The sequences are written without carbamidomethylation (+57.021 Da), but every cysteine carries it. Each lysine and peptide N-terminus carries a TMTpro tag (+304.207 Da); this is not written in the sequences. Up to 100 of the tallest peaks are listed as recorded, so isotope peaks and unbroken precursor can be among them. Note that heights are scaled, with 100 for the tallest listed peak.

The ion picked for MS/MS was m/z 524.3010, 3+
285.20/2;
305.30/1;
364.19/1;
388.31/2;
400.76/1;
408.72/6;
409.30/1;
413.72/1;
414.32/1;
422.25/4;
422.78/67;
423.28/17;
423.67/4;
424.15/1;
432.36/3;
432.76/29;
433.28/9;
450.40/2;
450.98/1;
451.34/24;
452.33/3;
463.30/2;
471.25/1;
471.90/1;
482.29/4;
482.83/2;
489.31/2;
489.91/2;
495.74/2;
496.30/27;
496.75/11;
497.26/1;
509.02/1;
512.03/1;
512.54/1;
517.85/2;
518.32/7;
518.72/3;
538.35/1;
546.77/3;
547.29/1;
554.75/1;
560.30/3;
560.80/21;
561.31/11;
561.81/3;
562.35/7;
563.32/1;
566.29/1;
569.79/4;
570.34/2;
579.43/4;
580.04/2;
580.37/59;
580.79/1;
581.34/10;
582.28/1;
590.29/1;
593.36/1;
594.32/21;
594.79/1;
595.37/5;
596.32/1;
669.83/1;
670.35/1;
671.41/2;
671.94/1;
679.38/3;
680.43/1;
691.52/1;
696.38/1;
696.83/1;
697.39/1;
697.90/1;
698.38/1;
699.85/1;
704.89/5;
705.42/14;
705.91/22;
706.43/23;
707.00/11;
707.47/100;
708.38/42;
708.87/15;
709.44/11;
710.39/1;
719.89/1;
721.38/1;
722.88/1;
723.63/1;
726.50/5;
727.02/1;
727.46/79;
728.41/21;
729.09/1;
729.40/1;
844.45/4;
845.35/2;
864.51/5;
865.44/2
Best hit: SAMIHFEK (0.99)
PTMs: only the fixed ones
Molecular formula: C59[13C]14H117N13[15N]4O18S
Calculated mass: 1569.8834 Da
Mass error: -1.4 ppm
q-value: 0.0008
Cleavage: one end was not made by the enzyme
Fragment annotation: 707.47 = b(4); 727.46 = y(3); 422.78 = b(5)^2+; 580.37 = y(2); 708.38 = b(4) isotope; 432.76 = y(4)^2+; 496.30 = b(6)^2+; 451.34 = y(1); 560.80 = b(7)^2+; 594.32 = b(3); 728.41 = y(3) isotope; 864.51 = y(4); 844.45 = b(5); 452.33 = y(1) isotope; 463.30 = b(2); 489.31 = y(5)^2+; 845.35 = b(5) isotope; 865.44 = y(4) isotope

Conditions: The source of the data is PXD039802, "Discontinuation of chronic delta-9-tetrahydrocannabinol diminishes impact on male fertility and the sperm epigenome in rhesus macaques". Species: Macaca mulatta. Sample details: run type: fraction series; material: seminal fluid; mixed conditions: pre-THC, moderate THC, heavy THC and post-discontinuation samples plus pooled reference. Enzyme: trypsin. The spectra were recorded on Orbitrap Fusion. Fragments were measured at unit resolution, so match them within 0.5 m/z.